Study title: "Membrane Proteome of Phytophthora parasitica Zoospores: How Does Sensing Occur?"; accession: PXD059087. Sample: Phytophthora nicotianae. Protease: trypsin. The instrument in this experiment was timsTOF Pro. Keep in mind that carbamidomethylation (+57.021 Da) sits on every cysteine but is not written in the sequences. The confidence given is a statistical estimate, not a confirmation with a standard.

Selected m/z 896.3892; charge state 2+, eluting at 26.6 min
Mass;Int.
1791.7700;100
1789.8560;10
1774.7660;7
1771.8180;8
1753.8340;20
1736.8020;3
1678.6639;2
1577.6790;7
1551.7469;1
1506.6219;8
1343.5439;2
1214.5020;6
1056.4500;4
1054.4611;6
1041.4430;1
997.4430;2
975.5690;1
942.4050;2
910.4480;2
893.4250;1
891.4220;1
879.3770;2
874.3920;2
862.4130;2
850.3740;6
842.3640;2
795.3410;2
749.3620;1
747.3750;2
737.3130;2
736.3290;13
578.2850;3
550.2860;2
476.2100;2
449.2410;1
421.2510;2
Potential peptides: {"LTAYECGFNPYDDAR": "99%"}
Calculated monoisotopic mass: 1790.7570 Da; Backbone bonds with an ion: 9 of 14; Protein's organism: Phytophthora nicotianae; Neutral mass: 1790.764 Da; Residues the ladder does not order: T2-A3, P10-Y11, D12-R15
Peak labels:
449.2410 b4
476.2100 y4
550.2860 a5
578.2850 b5
736.3290 y6
795.3410 b7
850.3740 y7
942.4050 b8
997.4430 y8
1054.4611 y9
1056.4500 b9
1214.5020 y10
1343.5439 y11
1506.6219 y12
1678.6639 y14
1791.7700 prec